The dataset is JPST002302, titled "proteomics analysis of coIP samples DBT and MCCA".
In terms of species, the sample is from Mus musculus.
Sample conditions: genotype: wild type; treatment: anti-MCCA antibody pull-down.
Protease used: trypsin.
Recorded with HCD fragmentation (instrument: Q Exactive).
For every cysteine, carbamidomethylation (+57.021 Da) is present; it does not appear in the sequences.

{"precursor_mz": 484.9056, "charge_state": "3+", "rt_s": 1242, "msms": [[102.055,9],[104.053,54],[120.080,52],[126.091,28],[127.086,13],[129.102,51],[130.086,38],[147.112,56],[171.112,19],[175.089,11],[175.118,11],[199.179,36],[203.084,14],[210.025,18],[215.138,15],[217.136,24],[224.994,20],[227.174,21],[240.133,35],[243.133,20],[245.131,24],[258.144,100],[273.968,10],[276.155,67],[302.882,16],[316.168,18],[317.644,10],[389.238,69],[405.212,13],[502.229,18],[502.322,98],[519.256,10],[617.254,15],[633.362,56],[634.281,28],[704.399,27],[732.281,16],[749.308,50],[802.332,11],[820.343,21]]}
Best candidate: [Acetyl]-KSFNDDAMLIEK - strong, 90%
Modified residues: acetylation on the N-terminus
Chemical formula: C63H101N15O22S
Monoisotopic mass: 1451.6966 Da
Precursor mass error: -1.1 ppm
Share of listed intensity explained: 91%
Cleavages seen: 11 of 11
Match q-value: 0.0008
Taxon: Mus musculus
Stretches of unproven order: none
Fragment assignments: 147.112 = y1; 276.155 = y2; 389.238 = y3; 502.322 = y4; 633.362 = y5; 704.399 = y6; 171.112 = b1; 258.144 = b2; 405.212 = b3; 519.256 = b4; 634.281 = b5; 317.644 = b5^2; 749.308 = b6; 820.343 = b7; 129.102 = y1-18; 130.086 = y1-17; 240.133 = b2-18; 502.229 = b4-17; 617.254 = b5-17; 732.281 = b6-17; 802.332 = b7-18; 175.089 = int AM-28; 199.179 = int LI-28; 203.084 = int AM; 215.138 = int IE-28; 217.136 = int ML-28; 227.174 = int LI; 243.133 = int IE; 245.131 = int ML; 316.168 = int AML; 102.055 = imm E; 104.053 = imm M; 120.080 = imm F